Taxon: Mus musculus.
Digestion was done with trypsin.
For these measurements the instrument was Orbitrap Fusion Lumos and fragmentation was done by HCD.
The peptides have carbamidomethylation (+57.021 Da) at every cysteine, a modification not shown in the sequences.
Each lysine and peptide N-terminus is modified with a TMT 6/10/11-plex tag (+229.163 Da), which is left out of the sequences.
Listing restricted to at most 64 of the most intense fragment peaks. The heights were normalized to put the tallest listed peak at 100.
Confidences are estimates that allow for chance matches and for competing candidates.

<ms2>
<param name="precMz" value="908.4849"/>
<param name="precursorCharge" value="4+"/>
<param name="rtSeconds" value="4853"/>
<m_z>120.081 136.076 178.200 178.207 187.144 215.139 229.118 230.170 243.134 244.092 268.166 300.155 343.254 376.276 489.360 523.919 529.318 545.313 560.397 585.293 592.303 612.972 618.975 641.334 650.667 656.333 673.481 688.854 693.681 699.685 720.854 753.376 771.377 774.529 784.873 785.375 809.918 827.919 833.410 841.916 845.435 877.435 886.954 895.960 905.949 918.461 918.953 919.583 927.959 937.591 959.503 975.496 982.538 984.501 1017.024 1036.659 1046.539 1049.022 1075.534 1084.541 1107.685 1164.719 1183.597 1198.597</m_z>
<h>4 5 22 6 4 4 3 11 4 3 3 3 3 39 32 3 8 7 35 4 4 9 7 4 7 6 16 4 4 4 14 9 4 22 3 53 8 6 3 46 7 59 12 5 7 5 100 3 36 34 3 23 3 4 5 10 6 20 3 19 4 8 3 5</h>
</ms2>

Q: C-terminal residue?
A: Lysine, K.

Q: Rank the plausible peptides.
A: LADLM[Oxidation]EQHQEELATIEALDAGAVYTLALK (prob. 0.99)

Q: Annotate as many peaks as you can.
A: b14-H2O++ 918.953, b13++ 877.435, b11++ 785.375, b12++ 841.916, y1 376.276, b14++ 927.959, y3 560.397, y6 937.591, y2 489.360, b15-H2O++ 975.496, y5 774.529, b16++ 1049.022, b17++ 1084.541, y4 673.481, b10++ 720.854, tag ion 230.170, y7 1036.659, y9 1164.719, b3 529.318, b9++ 656.333, b7 1046.539, immonium Y 136.076, b19++ 1198.597, TI internal 215.139, TI-CO internal 187.144, b8++ 592.303, b15++ 984.501, EL internal 243.134, b17-H2O++ 1075.534, DL internal 229.118, DAG internal 244.092, b7-CH4SO 982.538, b12-NH3++ 833.410, b8 1183.597, y6-H2O 919.583, b1 343.254, ADL internal 300.155

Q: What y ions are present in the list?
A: y1, y2, y3, y4, y5, y6, y7 and y9.

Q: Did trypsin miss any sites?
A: None present.